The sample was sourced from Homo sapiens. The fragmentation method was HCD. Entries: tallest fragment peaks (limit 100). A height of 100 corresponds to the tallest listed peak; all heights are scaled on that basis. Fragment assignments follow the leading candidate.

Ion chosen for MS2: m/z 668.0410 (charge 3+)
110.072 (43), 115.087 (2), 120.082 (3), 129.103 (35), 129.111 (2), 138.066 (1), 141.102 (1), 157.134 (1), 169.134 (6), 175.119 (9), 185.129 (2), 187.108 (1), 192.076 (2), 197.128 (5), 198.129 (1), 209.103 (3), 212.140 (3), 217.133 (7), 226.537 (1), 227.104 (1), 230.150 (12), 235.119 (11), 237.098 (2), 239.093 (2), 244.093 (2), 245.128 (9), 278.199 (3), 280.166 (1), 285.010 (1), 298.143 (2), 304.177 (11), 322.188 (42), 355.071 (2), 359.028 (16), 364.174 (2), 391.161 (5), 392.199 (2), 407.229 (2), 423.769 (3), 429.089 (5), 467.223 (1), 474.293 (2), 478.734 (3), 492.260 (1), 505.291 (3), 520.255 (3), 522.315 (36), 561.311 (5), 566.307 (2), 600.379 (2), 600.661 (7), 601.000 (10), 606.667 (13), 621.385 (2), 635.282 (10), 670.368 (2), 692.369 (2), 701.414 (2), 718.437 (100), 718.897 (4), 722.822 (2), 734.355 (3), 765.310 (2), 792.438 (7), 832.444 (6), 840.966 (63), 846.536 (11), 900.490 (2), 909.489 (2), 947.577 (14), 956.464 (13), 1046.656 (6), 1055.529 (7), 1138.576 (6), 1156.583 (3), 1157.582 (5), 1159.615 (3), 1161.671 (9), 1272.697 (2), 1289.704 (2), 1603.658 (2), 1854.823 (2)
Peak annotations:
- 110.072: imm(H)
- 120.082: imm(F)
- 157.134: a2
- 169.134: PV-CO internal
- 175.119: y1
- 185.129: b2
- 197.128: PV internal
- 209.103: AH internal
- 212.140: TK-H2O internal
- 217.133: PF-CO internal
- 230.150: TK internal
- 235.119: HP internal
- 244.093: QD internal
- 245.128: PF internal
- 304.177: b3-H2O
- 322.188: b3
- 391.161: FQD internal
- 392.199: PFF internal
- 423.769: y7++
- 474.293: y8++
- 478.734: b8++
- 505.291: y4-NH3
- 520.255: PFFQ internal
- 522.315: y4
- 566.307: b5
- 606.667: y15+++
- 621.385: y5
- 635.282: PFFQD internal
- 701.414: y6-NH3
- 718.437: y6
- 718.897: y12++
- 734.355: PFFQDV internal
- 792.438: y13++
- 832.444: y14-NH3++
- 840.966: y14++
- 846.536: y7
- 900.490: y15-H2O++
- 909.489: y15++
- 947.577: y8
- 956.464: b8
- 1046.656: y9
- 1055.529: b9
- 1138.576: b10-H2O
- 1156.583: b10
- 1161.671: y10
- 1272.697: y11-NH3
Suggested sequence: LAHPFFQDVTKPVPHLR - firm
Modified residues: none | Molecular formula: C95H144N26O22 | Error: +3.2 ppm | Matched intensity: 80% | Backbone bonds with an ion: 12 of 16 | Observed mass: 2001.101 Da | Stretches of unproven order: L1-A2, F6-Q7, P14-L16